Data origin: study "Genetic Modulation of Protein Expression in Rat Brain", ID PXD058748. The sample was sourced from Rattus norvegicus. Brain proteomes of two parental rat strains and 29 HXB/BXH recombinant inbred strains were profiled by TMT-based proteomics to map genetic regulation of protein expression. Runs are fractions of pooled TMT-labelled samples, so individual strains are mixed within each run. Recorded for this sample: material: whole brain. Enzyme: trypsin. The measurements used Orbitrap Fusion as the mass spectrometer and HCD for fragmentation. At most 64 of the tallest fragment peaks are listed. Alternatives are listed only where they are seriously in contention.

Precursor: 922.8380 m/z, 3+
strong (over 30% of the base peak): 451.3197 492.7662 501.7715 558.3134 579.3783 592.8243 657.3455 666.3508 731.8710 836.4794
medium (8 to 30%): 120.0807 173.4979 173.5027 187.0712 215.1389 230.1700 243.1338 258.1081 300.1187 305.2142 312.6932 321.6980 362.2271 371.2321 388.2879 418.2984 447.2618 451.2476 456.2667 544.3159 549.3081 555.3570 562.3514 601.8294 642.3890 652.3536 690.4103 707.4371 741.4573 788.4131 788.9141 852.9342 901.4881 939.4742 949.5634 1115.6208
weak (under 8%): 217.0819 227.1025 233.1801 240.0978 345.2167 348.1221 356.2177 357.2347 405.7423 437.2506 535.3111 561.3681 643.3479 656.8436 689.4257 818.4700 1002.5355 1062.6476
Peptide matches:
1) [TMTpro]-LHSVC[Carbamidomethyl]TLSEMLEILEQQK[TMTpro]: near certain
Modified residues: a TMTpro tag on the N-terminus, carbamidomethylation on C5 and a TMTpro tag on K18; Elemental formula: C108[13C]14H206N26[15N]4O37S2; Error: -1.1 ppm; From protein: Uridine 5'-monophosphate synthase (Umps, A0ABK0M2N2); Protein's organism: Rattus norvegicus
Fragment matches: int(TL) = 215.1389 | int(SE) = 217.0819 | int(EQ-H2O) = 240.0978 | int(LE) = 243.1338 | int(EQ) = 258.1081 | tag ion = 305.2142 | b3-H2O++ = 312.6932 | b3++ = 321.6980 | int(SEM) = 348.1221 | int(LEI) = 356.2177 | b4-H2O++ = 362.2271 | b4++ = 371.2321 | b1 = 418.2984 | b5++ = 451.2476 | y1 = 451.3197 | b6-H2O++ = 492.7662 | b6++ = 501.7715 | b7-H2O++ = 549.3081 | b2 = 555.3570 | b7++ = 558.3134 | y2-H2O = 561.3681 | y2-NH3 = 562.3514 | y2 = 579.3783 | b8-H2O++ = 592.8243 | b8++ = 601.8294 | b3 = 642.3890 | b9-H2O++ = 657.3455 | b9++ = 666.3508 | y3-H2O = 689.4257 | y3-NH3 = 690.4103 | y3 = 707.4371 | b10++ = 731.8710 | b4 = 741.4573 | b11++ = 788.4131 | b11++ isotope = 788.9141 | y4-H2O = 818.4700 | y4 = 836.4794 | b12++ = 852.9342 | b5 = 901.4881 | y5 = 949.5634 | b6 = 1002.5355 | y6 = 1062.6476 | b7 = 1115.6208